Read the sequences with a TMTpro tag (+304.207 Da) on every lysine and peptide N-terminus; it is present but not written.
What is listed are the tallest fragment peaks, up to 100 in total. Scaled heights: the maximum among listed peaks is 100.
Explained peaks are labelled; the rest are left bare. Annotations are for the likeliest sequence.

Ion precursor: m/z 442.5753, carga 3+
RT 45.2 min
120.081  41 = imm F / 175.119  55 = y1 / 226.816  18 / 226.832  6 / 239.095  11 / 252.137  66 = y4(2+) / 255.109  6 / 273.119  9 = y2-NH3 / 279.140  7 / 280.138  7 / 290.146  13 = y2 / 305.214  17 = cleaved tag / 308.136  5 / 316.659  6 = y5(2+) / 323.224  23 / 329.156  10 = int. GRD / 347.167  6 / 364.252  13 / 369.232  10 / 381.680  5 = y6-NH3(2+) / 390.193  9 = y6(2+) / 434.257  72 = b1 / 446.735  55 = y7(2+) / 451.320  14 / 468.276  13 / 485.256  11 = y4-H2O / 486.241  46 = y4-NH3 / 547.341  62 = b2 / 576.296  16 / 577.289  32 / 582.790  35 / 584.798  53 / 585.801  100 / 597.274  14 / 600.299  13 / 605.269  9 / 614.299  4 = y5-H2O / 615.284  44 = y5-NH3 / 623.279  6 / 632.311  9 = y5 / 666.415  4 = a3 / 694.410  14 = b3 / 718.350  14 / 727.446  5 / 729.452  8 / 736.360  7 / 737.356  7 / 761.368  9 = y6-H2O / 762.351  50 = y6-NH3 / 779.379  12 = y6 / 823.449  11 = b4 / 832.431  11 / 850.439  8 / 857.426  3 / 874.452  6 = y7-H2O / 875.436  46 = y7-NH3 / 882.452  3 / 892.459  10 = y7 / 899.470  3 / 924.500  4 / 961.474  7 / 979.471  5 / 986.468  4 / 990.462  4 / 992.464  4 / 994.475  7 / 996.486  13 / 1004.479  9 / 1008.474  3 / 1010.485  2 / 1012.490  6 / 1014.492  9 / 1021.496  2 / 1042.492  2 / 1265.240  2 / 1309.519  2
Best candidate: ELFEGRDR
Estimated probability: 99%
PTMs: only the fixed ones; Formula: C51[13C]7H93N15[15N]2O18; Share of listed intensity explained: 55%; Cleavages seen: 6 of 7; Measured neutral mass: 1324.704 Da; Residues the ladder does not order: G5-R6

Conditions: Proteins were digested with trypsin. These spectra were measured on Orbitrap Fusion Lumos.